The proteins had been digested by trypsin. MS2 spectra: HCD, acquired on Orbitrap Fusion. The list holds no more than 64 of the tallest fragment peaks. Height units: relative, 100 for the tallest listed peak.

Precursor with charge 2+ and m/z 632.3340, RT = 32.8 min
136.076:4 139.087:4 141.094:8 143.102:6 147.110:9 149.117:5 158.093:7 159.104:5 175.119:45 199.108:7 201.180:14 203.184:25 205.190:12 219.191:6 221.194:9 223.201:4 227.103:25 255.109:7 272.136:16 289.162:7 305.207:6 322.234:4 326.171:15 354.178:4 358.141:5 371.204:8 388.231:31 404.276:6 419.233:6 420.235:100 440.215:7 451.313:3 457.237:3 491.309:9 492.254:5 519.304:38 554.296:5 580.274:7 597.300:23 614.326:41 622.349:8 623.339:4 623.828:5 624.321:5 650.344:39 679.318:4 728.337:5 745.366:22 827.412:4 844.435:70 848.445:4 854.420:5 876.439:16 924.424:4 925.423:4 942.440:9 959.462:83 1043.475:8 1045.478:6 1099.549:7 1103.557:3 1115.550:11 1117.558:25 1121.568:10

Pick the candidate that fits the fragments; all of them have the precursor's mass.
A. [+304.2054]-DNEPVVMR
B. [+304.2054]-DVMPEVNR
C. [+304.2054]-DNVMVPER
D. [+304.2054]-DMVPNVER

The answer is B.

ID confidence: very strong
Fragment matches: {"158.093": "y1-NH3", "175.119": "y1", "199.108": "int(PE-CO)", "227.103": "int(PE)", "272.136": "y2-NH3", "289.162": "y2", "326.171": "int(PEV)", "358.141": "int(MPE)", "371.204": "y3-NH3", "388.231": "y3", "440.215": "int(PEVN)", "491.309": "a2", "519.304": "b2", "597.300": "y5-NH3", "614.326": "y5", "622.349": "a3", "623.828": "prec-NH3^2", "650.344": "b3", "728.337": "y6-NH3", "745.366": "y6", "827.412": "y7-NH3", "844.435": "y7", "848.445": "a5", "876.439": "b5"}